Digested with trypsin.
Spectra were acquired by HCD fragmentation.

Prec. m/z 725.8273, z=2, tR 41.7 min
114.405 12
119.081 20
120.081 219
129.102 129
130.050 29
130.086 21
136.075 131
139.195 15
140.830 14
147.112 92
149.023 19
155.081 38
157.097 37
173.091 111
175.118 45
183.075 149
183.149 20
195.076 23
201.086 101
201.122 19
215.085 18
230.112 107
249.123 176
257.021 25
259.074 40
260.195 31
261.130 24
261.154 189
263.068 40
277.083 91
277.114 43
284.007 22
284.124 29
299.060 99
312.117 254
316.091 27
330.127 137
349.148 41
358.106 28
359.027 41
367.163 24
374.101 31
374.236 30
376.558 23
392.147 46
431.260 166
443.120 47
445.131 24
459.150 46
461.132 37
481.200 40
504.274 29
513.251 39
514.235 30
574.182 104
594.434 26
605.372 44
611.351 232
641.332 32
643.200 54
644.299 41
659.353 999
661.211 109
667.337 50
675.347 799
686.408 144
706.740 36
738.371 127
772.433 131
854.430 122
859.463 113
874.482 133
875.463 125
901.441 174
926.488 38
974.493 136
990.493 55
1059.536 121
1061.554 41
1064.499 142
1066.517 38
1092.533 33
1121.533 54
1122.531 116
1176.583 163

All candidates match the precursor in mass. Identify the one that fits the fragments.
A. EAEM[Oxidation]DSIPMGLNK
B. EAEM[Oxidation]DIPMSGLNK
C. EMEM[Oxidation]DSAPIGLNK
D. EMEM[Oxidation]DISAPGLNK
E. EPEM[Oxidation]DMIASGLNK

Candidate A, EAEM[Oxidation]DSIPMGLNK. Matched b and y ions by option: 11 for A, 9 for B, 4 for C, 4 for D and 4 for E.

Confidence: near certain, 99%
Fragment matches: y1 at 147.112, y2 at 261.154, y3 at 374.236, y4 at 431.260, y6 at 659.353, y7 at 772.433, y8 at 859.463, y9 at 974.493, y10 at 1121.533, b2 at 201.086, b3 at 330.127, y1-H2O at 129.102, y1-NH3 at 130.086, b2-H2O at 183.075, b3-H2O at 312.117, b4-H2O at 459.150, b5-H2O at 574.182, b6-H2O at 661.211, a2 at 173.091